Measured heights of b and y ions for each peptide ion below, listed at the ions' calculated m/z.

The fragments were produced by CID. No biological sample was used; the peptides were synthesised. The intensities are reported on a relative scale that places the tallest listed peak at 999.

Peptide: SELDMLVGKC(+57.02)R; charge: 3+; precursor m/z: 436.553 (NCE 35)
(168.078, 2) y2(2+)
(175.119, 47) y1
(217.082, 999) b2
(232.126, 4) y3(2+)
(260.637, 43) y4(2+)
(310.171, 82) y5(2+)
(330.166, 102) b3
(335.150, 24) y2
(366.713, 101) y6(2+)
(432.233, 1) y7(2+)
(445.193, 20) b4
(463.245, 14) y3
(487.255, 11) b9(2+)
(520.266, 83) y4
(567.270, 15) b10(2+)
(576.233, 21) b5
(610.810, 249) y10(2+)
(619.334, 63) y5
(689.317, 17) b6
(732.419, 11) y6
(788.386, 5) b7
(863.459, 4) y7
(973.502, 1) b9

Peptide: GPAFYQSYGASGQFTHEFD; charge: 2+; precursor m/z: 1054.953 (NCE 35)
(373.187, 57) b4
(410.156, 7) y3
(534.225, 4) y9(2+)
(536.250, 115) b5
(547.215, 118) y4
(648.262, 112) y5
(664.309, 143) b6
(723.302, 29) y13(2+)
(751.341, 125) b7
(787.331, 126) y14(2+)
(795.331, 225) y6
(850.379, 82) b16(2+)
(868.863, 79) y15(2+)
(914.404, 435) b8
(914.900, 435) b17(2+)
(923.389, 90) y7
(942.397, 150) y16(2+)
(971.426, 105) b9
(980.411, 404) y8
(988.434, 486) b18(2+)
(1026.442, 233) y18(2+)
(1042.463, 106) b10
(1067.443, 410) y9
(1129.495, 93) b11
(1138.480, 206) y10
(1186.516, 31) b12
(1195.501, 999) y11
(1314.575, 136) b13
(1358.565, 416) y12
(1445.597, 648) y13
(1461.643, 85) b14
(1562.691, 52) b15
(1573.655, 187) y14
(1699.750, 55) b16
(1736.719, 269) y15
(1828.792, 2) b17
(1883.787, 37) y16
(1954.824, 14) y17

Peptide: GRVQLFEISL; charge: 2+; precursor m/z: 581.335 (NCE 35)
(214.130, 6) b2
(219.134, 305) y2
(313.198, 8) b3
(332.218, 87) y3
(351.208, 2) b6(2+)
(415.730, 41) b7(2+)
(441.257, 55) b4
(461.261, 126) y4
(472.272, 401) b8(2+)
(515.788, 999) b9(2+)
(554.341, 124) b5
(608.329, 77) y5
(701.409, 221) b6
(721.413, 37) y6
(830.452, 281) b7
(849.472, 8) y7
(943.536, 711) b8
(948.540, 9) y8
(1030.568, 61) b9

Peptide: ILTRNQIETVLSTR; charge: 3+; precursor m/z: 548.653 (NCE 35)
(175.119, 10) y1
(182.103, 1) y3(2+)
(227.175, 67) b2
(238.645, 3) y4(2+)
(276.167, 55) y2
(288.179, 10) y5(2+)
(299.687, 3) b5(2+)
(328.223, 8) b3
(338.703, 35) y6(2+)
(363.199, 358) y3
(363.716, 100) b6(2+)
(403.224, 49) y7(2+)
(420.259, 195) b7(2+)
(459.766, 19) y8(2+)
(476.283, 999) y4
(484.780, 200) b8(2+)
(523.796, 6) y9(2+)
(535.304, 226) b9(2+)
(575.351, 564) y5
(580.817, 4) y10(2+)
(584.838, 626) b10(2+)
(598.367, 5) b5
(641.380, 256) b11(2+)
(658.868, 18) y11(2+)
(676.399, 287) y6
(684.896, 77) b12(2+)
(709.392, 507) y12(2+)
(726.426, 100) b6
(735.420, 5) b13(2+)
(765.934, 45) y13(2+)
(805.441, 228) y7
(839.510, 57) b7
(918.525, 11) y8
(968.552, 44) b8
(1069.600, 20) b9
(1160.627, 1) y10
(1168.668, 10) b10

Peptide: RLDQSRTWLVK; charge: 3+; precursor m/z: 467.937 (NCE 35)
(147.113, 46) y1
(180.136, 1) y3(2+)
(193.113, 1) b3(2+)
(246.181, 33) y2
(257.143, 1) b4(2+)
(270.192, 6) b2
(273.176, 3) y4(2+)
(323.700, 3) y5(2+)
(359.265, 7) y3
(378.709, 19) b6(2+)
(385.219, 162) b3
(429.233, 13) b7(2+)
(445.266, 8) y7(2+)
(509.296, 228) y8(2+)
(513.278, 19) b4
(522.273, 166) b8(2+)
(545.345, 11) y4
(566.809, 9) y9(2+)
(578.815, 572) b9(2+)
(600.310, 4) b5
(623.351, 15) y10(2+)
(628.349, 999) b10(2+)
(646.392, 11) y5
(756.411, 1) b6
(802.493, 1) y6
(857.459, 1) b7
(889.525, 2) y7
(1017.584, 1) y8
(1043.538, 1) b8
(1156.622, 3) b9

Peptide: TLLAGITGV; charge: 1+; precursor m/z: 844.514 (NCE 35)
(276.155, 41) y3
(328.223, 28) b3
(389.239, 20) y4
(399.260, 36) b4
(446.261, 103) y5
(456.282, 258) b5
(517.298, 233) y6
(569.366, 999) b6
(630.382, 337) y7
(670.413, 712) b7
(727.435, 445) b8
(743.466, 3) y8

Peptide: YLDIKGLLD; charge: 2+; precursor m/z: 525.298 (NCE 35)
(247.129, 63) y2
(277.155, 290) b2
(317.184, 1) b5(2+)
(360.213, 1) y3
(387.224, 1) y7(2+)
(392.182, 115) b3
(402.237, 7) b7(2+)
(417.234, 31) y4
(443.766, 3) y8(2+)
(458.779, 136) b8(2+)
(505.266, 79) b4
(545.329, 96) y5
(633.361, 29) b5
(658.413, 112) y6
(690.382, 4) b6
(773.440, 999) y7
(803.466, 134) b7
(886.524, 41) y8
(916.550, 182) b8